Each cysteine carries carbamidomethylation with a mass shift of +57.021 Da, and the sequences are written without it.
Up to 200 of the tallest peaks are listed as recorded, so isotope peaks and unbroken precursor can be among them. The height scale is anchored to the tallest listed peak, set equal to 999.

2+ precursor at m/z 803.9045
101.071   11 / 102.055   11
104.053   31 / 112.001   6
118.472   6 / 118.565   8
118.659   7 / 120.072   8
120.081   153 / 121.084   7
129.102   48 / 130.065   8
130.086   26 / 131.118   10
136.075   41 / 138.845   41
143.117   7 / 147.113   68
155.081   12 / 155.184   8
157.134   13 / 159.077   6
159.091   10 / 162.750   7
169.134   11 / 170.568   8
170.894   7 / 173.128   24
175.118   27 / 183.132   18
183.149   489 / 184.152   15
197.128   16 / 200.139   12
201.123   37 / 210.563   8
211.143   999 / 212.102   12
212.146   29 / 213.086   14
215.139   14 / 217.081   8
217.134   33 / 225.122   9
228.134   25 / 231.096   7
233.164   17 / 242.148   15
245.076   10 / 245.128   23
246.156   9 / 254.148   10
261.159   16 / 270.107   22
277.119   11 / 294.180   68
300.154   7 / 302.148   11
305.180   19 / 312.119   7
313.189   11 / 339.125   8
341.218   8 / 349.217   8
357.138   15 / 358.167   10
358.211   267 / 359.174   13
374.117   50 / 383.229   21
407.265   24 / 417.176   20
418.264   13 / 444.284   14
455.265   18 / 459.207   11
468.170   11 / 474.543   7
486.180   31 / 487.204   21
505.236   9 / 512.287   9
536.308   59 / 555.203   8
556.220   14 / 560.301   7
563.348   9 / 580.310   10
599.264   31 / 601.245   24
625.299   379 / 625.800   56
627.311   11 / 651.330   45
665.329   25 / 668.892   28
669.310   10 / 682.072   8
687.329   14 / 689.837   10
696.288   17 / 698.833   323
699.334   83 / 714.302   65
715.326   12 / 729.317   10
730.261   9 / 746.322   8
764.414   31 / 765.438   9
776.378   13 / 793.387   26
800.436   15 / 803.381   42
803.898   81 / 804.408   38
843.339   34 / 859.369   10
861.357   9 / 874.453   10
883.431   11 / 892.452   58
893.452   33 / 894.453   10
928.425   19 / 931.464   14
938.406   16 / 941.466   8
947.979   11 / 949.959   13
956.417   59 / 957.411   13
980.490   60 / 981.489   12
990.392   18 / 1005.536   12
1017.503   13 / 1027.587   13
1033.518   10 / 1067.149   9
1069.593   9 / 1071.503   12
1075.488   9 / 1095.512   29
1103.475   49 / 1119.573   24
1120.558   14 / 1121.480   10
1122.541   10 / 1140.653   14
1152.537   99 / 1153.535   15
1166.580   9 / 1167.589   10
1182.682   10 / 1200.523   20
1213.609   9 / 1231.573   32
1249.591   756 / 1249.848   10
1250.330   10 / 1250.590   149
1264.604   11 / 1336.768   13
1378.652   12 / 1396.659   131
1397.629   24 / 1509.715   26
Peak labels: Imm-E 102.055 | Imm-F 120.081 | Imm-F isotope 121.084 | y1-H2O 129.102 | y1-NH3 130.086 | y1 147.113 | int PG 155.081 | a2 183.149 | a2 isotope 184.152 | b2 211.143 | b2 isotope 212.146 | int SE 217.081 | int FP-CO 217.134 | int LF-CO 233.164 | int DE 245.076 | int FP 245.128 | int LF 261.159 | int PGD 270.107 | y2 294.180 | int FPG 302.148 | int PGDS 357.138 | b3 358.211 | y3 407.265 | int FPGD 417.176 | b4 455.265 | int PGDSE 486.180 | int EIDE 487.204 | b5 512.287 | y4 536.308 | int PGDSEI 599.264 | y11++ 625.299 | y11++ isotope 625.800 | b6 627.311 | y5 651.330 | y12++ 698.833 | y12++ isotope 699.334 | y6 764.414 | precursor++ 803.898 | y8 980.490 | y8 isotope 981.489 | b10 1071.503 | y9 1095.512 | y10 1152.537 | y10 isotope 1153.535 | y11-H2O 1231.573 | y11 1249.591 | y11 isotope 1250.590 | y12-H2O 1378.652 | y12 1396.659
Peptide candidates:
1. PLFPGDSEIDELFK [99%]
Modified residues: none
Elemental formula: C75H111N15O24
Theoretical neutral mass: 1605.7926 Da
Intensity explained: 72%
Bond coverage: 11 of 13
Residues the ladder does not order: P1-L2, S7-E8

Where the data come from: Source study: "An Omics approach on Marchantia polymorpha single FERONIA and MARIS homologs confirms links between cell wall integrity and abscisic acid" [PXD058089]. The sample under study is from Marchantia polymorpha. The sample: run type: fraction series; material: thallus with rhizoids; pooled conditions: Tak-1, Tak-2, Mpfer-1, Mpmri-1; extract: strong cation exchange fractionation; fraction: SCX fraction 7. The protease used was trypsin. Fragmentation by HCD; spectra measured on Q Exactive Plus.